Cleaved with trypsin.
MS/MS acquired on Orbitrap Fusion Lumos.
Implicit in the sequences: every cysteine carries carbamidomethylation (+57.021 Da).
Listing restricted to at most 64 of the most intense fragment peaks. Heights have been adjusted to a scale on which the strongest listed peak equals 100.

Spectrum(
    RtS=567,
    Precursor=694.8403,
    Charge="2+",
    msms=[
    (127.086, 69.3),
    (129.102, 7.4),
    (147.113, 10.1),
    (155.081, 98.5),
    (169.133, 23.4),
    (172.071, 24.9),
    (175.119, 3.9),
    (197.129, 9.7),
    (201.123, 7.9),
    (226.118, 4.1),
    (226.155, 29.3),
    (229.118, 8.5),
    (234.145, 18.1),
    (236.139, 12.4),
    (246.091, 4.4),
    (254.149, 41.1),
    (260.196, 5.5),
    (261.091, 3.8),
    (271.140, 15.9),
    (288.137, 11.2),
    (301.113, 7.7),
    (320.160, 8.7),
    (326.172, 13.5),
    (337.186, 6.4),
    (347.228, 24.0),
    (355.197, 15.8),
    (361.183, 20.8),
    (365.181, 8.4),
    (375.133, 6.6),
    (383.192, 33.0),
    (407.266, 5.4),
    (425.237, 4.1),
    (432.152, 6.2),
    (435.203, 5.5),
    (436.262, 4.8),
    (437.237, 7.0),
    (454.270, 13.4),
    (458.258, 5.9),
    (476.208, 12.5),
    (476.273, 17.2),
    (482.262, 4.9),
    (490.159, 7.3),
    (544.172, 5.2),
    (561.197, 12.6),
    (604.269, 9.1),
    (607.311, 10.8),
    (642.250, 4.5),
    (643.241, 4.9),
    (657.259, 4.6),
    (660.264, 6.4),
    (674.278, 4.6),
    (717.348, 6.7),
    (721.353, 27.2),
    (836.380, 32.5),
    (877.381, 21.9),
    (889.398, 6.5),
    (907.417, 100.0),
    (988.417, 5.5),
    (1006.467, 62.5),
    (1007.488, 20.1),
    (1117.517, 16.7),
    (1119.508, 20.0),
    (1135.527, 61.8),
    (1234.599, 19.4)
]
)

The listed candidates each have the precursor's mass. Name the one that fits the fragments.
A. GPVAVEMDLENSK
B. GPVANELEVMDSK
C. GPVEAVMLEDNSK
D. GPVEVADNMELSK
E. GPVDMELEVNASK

Choice D (GPVEVADNMELSK). Ion types: b and y; matched: 7 for A, 6 for B, 8 for C, 15 for D and 6 for E.

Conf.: 0.99
Peak identities:
127.086 → a2
129.102 → y1-H2O
147.113 → y1
155.081 → b2
169.133 → internal-PV-CO
197.129 → internal-PV
201.123 → internal-LS
226.155 → a3
229.118 → internal-VE
234.145 → y2
236.139 → b3-H2O
246.091 → internal-NM
254.149 → b3
261.091 → internal-ME
301.113 → internal-ADN
326.172 → internal-PVE
347.228 → y3
355.197 → a4
361.183 → y6++
365.181 → b4-H2O
375.133 → internal-NME
383.192 → b4
425.237 → internal-PVEV
432.152 → internal-ADNM
458.258 → y4-H2O
476.273 → y4
482.262 → b5
490.159 → internal-DNME
607.311 → y5
721.353 → y6
836.380 → y7
907.417 → y8
1117.517 → y10-H2O
1135.527 → y10
1234.599 → y11